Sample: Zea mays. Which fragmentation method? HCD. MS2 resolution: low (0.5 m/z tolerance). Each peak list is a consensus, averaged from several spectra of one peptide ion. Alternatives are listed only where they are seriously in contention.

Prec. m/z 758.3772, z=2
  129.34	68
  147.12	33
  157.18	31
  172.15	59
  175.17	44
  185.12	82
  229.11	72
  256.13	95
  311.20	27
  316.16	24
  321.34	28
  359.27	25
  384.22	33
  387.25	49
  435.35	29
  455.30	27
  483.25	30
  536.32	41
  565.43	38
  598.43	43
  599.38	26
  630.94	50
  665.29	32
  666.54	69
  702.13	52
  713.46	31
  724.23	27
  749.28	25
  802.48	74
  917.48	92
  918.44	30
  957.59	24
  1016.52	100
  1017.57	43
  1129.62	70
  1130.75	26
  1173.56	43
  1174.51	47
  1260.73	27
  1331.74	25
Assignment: LAAMLVDHESQSSK
Match confidence: 99%
Mods: none
Chemical formula: C63H106N18O23S
Calculated monoisotopic mass: 1514.7399 Da
Order not shown by the fragments: S10-Q11
Interpreted peaks:
147.12: y1+
157.18: a2+
185.12: b2+
256.13: b3+
321.34: y3+
359.27: a4+
387.25: b4+
536.32: y5+
565.43: y10++
598.43: b11++
599.38: b6+
630.94: y11++
665.29: y6+
666.54: y12++
702.13: y13++
749.28: p-H2O++
802.48: y7+
917.48: y8+
918.44: y8+ isotope
1016.52: y9+
1017.57: y9+ isotope
1129.62: y10+
1130.75: y10+ isotope
1260.73: y11+
1331.74: y12+